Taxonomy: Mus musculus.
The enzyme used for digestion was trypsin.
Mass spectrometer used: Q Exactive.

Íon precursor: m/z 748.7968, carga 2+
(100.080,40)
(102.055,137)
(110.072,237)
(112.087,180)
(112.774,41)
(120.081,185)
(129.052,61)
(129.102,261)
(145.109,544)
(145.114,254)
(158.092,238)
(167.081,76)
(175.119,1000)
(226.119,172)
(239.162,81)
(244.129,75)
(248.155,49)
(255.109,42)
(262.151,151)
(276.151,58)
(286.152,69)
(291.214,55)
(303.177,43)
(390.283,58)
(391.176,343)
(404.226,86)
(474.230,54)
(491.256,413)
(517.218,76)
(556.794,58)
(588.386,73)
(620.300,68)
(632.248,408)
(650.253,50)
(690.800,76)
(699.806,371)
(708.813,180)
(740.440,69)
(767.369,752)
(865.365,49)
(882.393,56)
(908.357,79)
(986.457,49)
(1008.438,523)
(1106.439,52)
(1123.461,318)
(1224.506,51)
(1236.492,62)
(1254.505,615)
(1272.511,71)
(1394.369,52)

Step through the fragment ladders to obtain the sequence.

Precursor m/z = 748.7968, charge = 2+, neutral mass = 1495.579 Da.

With water plus a proton (19.018) as the starting point, the y ladder from the C-terminus reads:
y1 175.119: +156.101 = R
y 303.177: +128.058 = a gap consistent with Q, or A + G
y 404.226: +101.049 = T
y 491.256: +87.030 = S
y 620.300: +129.044 = E
y 767.369: +147.069 = F
y 882.393: +115.024 = D
Between the last y ion and the whole peptide (MH+): 614.19 = residues not identified by this step

b fragments, read from the N-terminus, starting with one proton (1.007):
b1 276.151: +275.144 = M with the terminal +144.10
b2 391.176: +115.025 = D

Across the two ladders, b 391.176 to the complement of y 882.393: 224.02 = residues not identified by this step

That gives [iTRAQ4plex]-MD<224.02>DFEST<128.058>R; these steps do not settle the rest.

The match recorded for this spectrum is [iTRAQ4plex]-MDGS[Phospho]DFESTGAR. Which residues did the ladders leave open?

The gap of 224.02 is GS[Phospho], calculated 224.020.
The gap of 128.058 is GA, calculated 128.059.
Peptide mass: 1495.577 Da (calculated).

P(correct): 0.99
Fragment assignments: y1 +R 175.119, y3 +GA 303.177, y4 +T 404.226, y5 +S 491.256, y6 +E 620.300, y7 +F 767.369, y8 +D 882.393, b1 +[iTRAQ4plex]-M 276.151, b2 +D 391.176, y1-NH3 158.092, y3-NH3 286.152, y5-NH3 474.230, y8-NH3 865.365, y10-H3PO4 1008.438, y11-H3PO4 1123.461, b4-H3PO4 517.218, b5-H3PO4 632.248, b7-H3PO4 908.357, b11-H3PO4 1224.506, a1 248.155, p-H3PO4 2+ 699.806, Imm-E 102.055, Imm-R-NH3 112.087, Imm-F 120.081, intact tag 145.109